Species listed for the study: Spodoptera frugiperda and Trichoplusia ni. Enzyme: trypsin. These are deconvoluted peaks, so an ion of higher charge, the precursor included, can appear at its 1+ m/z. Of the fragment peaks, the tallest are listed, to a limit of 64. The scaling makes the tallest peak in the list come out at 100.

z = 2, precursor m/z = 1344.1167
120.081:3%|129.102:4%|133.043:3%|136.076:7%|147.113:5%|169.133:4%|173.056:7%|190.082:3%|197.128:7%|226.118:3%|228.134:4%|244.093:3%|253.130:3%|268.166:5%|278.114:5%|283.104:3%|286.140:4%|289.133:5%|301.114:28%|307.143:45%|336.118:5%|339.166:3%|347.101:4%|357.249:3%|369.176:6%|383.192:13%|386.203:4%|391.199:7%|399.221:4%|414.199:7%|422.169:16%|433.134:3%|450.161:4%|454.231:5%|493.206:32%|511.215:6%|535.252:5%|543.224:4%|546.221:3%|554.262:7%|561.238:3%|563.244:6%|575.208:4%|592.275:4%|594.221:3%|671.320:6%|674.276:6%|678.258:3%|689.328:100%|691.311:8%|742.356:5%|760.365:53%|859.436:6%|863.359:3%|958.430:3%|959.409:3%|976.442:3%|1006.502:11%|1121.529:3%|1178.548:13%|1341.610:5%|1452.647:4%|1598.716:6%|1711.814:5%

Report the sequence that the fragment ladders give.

Precursor record: m/z 1344.1167 | charge 2+ | neutral mass 2686.219 Da.

y ladder (C-terminus first), start = water + proton (19.018):
y1 147.113: +128.095 = K
y2 307.143: +160.030 = C(+57.02)
y3 422.169: +115.026 = D
y4 493.206: +71.037 = A
y5 592.275: +99.069 = V
y6 689.328: +97.053 = P
y7 760.365: +71.037 = A
y8 859.436: +99.071 = V
y9 1006.502: +147.066 = F
y10 1121.529: +115.027 = D
y11 1178.548: +57.019 = G
y12 1341.610: +163.062 = Y
y14 1598.716: +257.106 = perhaps A + W, or E + Q (order unknown)
y15 1711.814: +113.098 = L/I
Last y ion to MH+: 975.41 = a gap (residues unknown)

b series, N-terminal residue first, counted from a proton (1.007):
b2 173.056: +172.049 = perhaps D + G (order unknown)
b3 301.114: +128.058 = Q
b4 414.199: +113.085 = L/I
b6 691.311: +277.112 = perhaps N + Y (order unknown)
b8 863.359: +172.048 = perhaps D + G (order unknown)
b9 976.442: +113.083 = L/I

Partial sequence: [172.049]QL[277.112][172.048]LL[257.106]YGDFVAPVADC[+57.0215]K. L is written for L/I.

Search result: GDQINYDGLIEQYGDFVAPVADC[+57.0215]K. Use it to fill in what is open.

GD weighs 172.048, for the gap of 172.049.
NY weighs 277.106, for the gap of 277.112.
DG weighs 172.048, for the gap of 172.048.
EQ weighs 257.101, for the gap of 257.106.
Its calculated mass is 2686.222 Da, and the precursor gives 2686.219.

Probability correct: 0.99
Marked peaks:
147.113  y1
307.143  y2
422.169  y3
493.206  y4
592.275  y5
689.328  y6
760.365  y7
859.436  y8
1006.502  y9
1121.529  y10
1178.548  y11
1341.610  y12
1598.716  y14
1711.814  y15
173.056  b2
301.114  b3
414.199  b4
691.311  b6
863.359  b8
976.442  b9
129.102  y1-18
289.133  y2-18
742.356  y7-18
1452.647  y13-17
283.104  b3-18
511.215  b5-17
674.276  b6-17
958.430  b9-18
959.409  b9-17
386.203  a4
169.133  int. PV-28
197.128  int. PV
228.134  int. IN
244.093  int. DQ
268.166  int. VAP
278.114  int. NY
286.140  int. DGL
336.118  int. YDG
347.101  int. ADC[+57.0215]
383.192  int. PVAD
391.199  int. INY
399.221  int. DGLI
450.161  int. NYDG
543.224  int. PVADC[+57.0215]
120.081  Imm-F
133.043  Imm-C(cam)
136.076  Imm-Y